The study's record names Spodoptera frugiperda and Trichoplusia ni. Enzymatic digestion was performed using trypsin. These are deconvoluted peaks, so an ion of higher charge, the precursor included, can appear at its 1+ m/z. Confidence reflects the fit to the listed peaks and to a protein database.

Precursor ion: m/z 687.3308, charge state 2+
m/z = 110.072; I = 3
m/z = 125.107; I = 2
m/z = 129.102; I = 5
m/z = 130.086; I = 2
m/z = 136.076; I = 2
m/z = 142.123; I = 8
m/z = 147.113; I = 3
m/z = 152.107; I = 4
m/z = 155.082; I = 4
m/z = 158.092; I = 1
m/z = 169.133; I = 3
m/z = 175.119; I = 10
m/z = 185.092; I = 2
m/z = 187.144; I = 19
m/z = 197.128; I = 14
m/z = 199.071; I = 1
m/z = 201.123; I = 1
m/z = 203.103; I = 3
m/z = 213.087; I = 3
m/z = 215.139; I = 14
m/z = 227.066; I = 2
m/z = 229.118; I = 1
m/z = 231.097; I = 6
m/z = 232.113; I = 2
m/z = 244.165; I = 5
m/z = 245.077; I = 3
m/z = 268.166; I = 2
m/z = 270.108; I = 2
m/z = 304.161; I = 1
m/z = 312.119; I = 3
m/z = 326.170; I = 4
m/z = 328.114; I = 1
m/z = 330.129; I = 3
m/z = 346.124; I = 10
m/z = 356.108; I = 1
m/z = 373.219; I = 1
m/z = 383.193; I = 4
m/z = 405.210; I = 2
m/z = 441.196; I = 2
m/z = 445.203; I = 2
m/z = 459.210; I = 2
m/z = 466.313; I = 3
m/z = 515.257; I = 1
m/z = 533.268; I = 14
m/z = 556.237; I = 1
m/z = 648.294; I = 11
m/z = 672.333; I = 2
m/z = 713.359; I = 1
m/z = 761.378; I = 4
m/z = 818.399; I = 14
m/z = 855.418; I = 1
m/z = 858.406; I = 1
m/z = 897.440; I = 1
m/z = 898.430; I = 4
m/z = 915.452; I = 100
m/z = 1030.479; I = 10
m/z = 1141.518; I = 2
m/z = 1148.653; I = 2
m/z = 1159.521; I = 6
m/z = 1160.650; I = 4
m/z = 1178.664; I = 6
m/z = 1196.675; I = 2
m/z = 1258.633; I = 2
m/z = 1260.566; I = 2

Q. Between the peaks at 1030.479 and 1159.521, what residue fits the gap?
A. The step is 129.042; glutamate (E) has residue mass 129.043 and matches it.

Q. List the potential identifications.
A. LTEDPGLDQTER (very strong, 99%)

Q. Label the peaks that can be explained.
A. 155.082 -> PG internal; 158.092 -> y1-17; 175.119 -> y1; 185.092 -> DP-28 internal; 187.144 -> a2; 197.128 -> b2-18; 201.123 -> LD-28 internal; 203.103 -> TE-28 internal; 213.087 -> DP internal; 215.139 -> b2; 227.066 -> ED-18 internal; 229.118 -> LD internal; 231.097 -> TE internal; 245.077 -> ED internal; 268.166 -> PGL internal; 270.108 -> DPG internal; 304.161 -> y2; 326.170 -> b3-18; 328.114 -> TED-18 internal; 346.124 -> TED internal; 383.193 -> DPGL internal; 405.210 -> y3; 441.196 -> b4-18; 459.210 -> b4; 515.257 -> y4-18; 533.268 -> y4; 648.294 -> y5; 761.378 -> y6; 818.399 -> y7; 897.440 -> y8-18; 898.430 -> y8-17; 915.452 -> y8; 1030.479 -> y9; 1141.518 -> y10-18; 1159.521 -> y10; 1260.566 -> y11

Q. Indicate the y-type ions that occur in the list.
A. y1, y2, y3, y4, y5, y6, y7, y8, y9, y10 and y11.